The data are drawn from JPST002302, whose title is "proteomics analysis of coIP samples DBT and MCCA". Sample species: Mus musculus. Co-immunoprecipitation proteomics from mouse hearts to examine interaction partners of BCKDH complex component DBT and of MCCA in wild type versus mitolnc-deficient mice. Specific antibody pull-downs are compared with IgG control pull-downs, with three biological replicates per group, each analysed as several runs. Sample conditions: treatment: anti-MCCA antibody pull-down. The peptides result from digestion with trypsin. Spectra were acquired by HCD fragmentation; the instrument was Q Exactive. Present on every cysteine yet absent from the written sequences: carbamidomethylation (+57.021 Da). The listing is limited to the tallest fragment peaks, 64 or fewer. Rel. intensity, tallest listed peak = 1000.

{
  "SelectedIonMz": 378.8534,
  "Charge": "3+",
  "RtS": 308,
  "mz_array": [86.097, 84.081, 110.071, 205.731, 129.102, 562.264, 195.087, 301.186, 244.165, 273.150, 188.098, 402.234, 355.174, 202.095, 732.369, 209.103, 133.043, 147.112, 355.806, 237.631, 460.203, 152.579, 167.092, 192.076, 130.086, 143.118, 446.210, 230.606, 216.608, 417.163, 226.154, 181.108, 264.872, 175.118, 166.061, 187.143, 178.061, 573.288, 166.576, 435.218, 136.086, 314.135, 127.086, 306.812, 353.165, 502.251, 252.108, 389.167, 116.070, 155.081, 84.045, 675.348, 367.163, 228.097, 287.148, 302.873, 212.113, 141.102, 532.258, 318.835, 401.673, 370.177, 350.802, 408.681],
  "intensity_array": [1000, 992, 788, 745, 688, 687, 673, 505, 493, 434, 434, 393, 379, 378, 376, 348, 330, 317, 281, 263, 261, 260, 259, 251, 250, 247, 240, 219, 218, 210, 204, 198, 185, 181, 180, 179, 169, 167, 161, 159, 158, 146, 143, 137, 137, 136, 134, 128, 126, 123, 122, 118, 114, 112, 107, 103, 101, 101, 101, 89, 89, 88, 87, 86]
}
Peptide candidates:
1. AHGHGLCTGPK, very strong
Mods: only the fixed ones; Calculated monoisotopic mass: 1133.5400 Da; Backbone bonds with an ion: 10 of 10; Precursor neutral mass: 1133.538 Da
Peak identities: 84.08 Imm-K-NH3 | 86.10 Imm-L/I | 110.07 Imm-H | 127.09 internal GP-CO | 129.10 y1-H2O | 130.09 y1-NH3 | 133.04 Imm-C(cam) | 147.11 y1 | 155.08 internal GP | 167.09 internal HG-CO | 181.11 a2 | 195.09 internal HG | 202.10 b4(2+) | 209.10 b2 | 226.15 y2-H2O | 230.61 b5(2+) | 244.17 y2 | 252.11 internal GHG | 287.15 b6(2+) | 301.19 y3 | 355.17 y10(3+) | 367.16 b7(2+) | 389.17 internal HGHG | 402.23 y4 | 408.68 b8-H2O(2+) | 435.22 y8(2+) | 460.20 b5 | 532.26 y10(2+) | 562.26 y5 | 573.29 b6 | 675.35 y6 | 732.37 y7